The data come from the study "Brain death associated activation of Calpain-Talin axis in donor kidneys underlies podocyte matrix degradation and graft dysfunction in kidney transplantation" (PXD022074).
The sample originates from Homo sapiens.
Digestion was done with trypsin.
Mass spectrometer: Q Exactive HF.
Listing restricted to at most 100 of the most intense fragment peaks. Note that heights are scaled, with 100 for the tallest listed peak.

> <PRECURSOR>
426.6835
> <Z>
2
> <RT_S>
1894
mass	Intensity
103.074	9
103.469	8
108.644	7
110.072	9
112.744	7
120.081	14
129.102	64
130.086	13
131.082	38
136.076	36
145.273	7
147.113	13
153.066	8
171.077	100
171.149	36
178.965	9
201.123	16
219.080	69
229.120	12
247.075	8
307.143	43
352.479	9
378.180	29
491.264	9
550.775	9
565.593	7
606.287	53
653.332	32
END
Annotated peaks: y1 +K 147.113 | y2 +C[+57.0215] 307.143 | y3 +A 378.180 | y4 +L 491.264 | y5 +D 606.287 | b2 +DM 247.075 | y1-H2O 129.102 | y1-NH3 130.086 | a2 219.080
Putative IDs:
#1 DMDLAC[+57.0215]K (99%)
Monoisotopic mass: 851.3517 Da | Precursor mass error: +0.8 ppm | Explained intensity: 45% | Taxon: Homo sapiens